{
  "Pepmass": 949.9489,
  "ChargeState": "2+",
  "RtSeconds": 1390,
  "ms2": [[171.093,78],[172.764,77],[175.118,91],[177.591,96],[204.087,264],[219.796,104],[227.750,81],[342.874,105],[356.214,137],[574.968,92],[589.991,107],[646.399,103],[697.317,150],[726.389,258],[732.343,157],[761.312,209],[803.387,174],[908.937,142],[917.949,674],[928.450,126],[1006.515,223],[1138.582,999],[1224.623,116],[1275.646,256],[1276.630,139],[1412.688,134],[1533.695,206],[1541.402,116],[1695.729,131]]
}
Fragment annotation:
y1 +R	175.118
y6	726.389
y8 +SD	928.450
y10 +PI	1138.582
y11 +H	1275.646
y12 +H	1412.688
b6	761.312
b6-CH4SO	697.317
parent-CH4SO++	917.949
Ranking:
1. THM(ox)THHPISDHEATLR: 0.90
Modified residues: oxidation on M3
Elemental formula: C79H123N27O26S
Error: -1.1 ppm
Backbone bonds with an ion: 6 of 15
Observed mass: 1897.883 Da
Order not shown by the fragments: T1-T4, P7-I8, S9-D10, H11-L15

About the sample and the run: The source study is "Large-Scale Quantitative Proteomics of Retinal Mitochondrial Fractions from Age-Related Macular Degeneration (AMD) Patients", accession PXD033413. The sample derives from Homo sapiens. Recorded for this sample: material: retinal pigment epithelium, organelle-enriched fraction; clinical group: early AMD (Minnesota Grading System stage 2). Peptides were generated by digestion with trypsin. Tandem mass spectra were obtained on Orbitrap Fusion Lumos.